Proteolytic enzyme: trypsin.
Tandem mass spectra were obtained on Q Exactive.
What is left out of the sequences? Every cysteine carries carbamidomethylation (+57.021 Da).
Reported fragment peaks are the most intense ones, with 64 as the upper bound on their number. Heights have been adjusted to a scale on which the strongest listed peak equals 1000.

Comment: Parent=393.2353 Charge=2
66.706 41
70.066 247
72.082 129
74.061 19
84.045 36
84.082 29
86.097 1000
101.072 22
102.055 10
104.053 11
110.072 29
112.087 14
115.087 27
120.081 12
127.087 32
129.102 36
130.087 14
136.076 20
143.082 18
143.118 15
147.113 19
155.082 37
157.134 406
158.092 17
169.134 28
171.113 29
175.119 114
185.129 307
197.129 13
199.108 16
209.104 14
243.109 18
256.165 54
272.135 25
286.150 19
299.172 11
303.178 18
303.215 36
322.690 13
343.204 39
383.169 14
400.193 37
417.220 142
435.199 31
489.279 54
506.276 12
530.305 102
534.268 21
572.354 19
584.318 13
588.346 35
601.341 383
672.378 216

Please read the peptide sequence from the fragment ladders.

The precursor has m/z 393.2353 and charge 2+, which gives a neutral mass of 784.456 Da.

y series (read from the C-terminus; start 19.018, water plus a proton):
y1 175.119: +156.101 = R
y2 303.178: +128.059 = Q
y3 417.220: +114.042 = N
y4 530.305: +113.085 = L/I
y5 601.341: +71.036 = A
y6 672.378: +71.037 = A
Spacing between the final y ion and MH+: 113.09 = L/I

b-ion series, N-terminus onward, starting at 1.007 (a proton):
b2 185.129: +184.122 = maybe A + L/I; order not shown
b3 256.165: +71.036 = A

Match: LAAINQR, calculated mass 784.456 Da. Note that the steps do not separate L from I.

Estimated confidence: high
Peak assignments:
84.045 → Q-NH3 immonium
86.097 → L/I immonium
101.072 → Q immonium
112.087 → R-NH3 immonium
115.087 → internal AA-CO
143.082 → internal AA
157.134 → a(2)
158.092 → y(1)-NH3
175.119 → y(1)
185.129 → b(2)
243.109 → internal NQ
256.165 → b(3)
286.150 → y(2)-NH3
299.172 → internal AIN
303.178 → y(2)
400.193 → y(3)-NH3
417.220 → y(3)
530.305 → y(4)
584.318 → y(5)-NH3
601.341 → y(5)
672.378 → y(6)